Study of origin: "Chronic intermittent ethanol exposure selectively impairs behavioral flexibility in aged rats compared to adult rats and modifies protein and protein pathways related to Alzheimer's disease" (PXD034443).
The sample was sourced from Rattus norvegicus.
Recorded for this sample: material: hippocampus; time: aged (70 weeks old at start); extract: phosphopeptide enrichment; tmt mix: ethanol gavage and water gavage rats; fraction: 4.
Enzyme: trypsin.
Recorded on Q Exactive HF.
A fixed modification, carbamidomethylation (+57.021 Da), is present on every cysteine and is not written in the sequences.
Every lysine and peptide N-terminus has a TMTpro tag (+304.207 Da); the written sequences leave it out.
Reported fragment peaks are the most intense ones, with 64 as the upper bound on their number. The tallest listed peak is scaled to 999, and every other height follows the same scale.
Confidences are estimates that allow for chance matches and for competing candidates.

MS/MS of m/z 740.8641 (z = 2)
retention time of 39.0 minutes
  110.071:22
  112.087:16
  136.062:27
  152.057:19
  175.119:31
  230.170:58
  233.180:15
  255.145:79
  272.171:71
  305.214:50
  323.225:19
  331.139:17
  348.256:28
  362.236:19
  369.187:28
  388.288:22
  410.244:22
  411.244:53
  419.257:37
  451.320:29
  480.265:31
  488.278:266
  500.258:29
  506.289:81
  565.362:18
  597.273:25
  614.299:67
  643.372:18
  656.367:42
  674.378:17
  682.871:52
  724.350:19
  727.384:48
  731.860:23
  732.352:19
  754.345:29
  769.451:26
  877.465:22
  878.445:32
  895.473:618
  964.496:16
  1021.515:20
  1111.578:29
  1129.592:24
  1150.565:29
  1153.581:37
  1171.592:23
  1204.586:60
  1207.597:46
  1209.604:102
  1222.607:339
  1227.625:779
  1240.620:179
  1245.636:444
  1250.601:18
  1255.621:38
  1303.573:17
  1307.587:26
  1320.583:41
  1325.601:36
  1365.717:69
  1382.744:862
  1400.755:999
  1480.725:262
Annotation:
y8 895.473
b3-H3PO4 488.278
precursor 1480.725
y2-NH3 255.145
y2 272.171
y5 614.299
cleaved tag 305.214
y6 727.384
b5-H3PO4 656.367
b2 419.257
y8-NH3 878.445
y1 175.119
y4 500.258
b5 754.345
b9-H3PO4 1111.578
y3-NH3 369.187
b6-H3PO4 769.451
y5-NH3 597.273
precursor-H2O^2 731.860
y10-H3PO4 1021.515
b1 362.236
precursor-NH3^2 732.352
y9-H3PO4 964.496
imm. R-NH3 112.087
Potential peptides:
- GGS[Phospho]PALNNNPR	firm, 99%
PTMs: phosphorylation on S3 | Theoretical neutral mass: 1479.7156 Da | Cleavages seen: 8 of 10 | Peptide ends: one end was not made by the enzyme | Residues the ladder does not order: P4-A5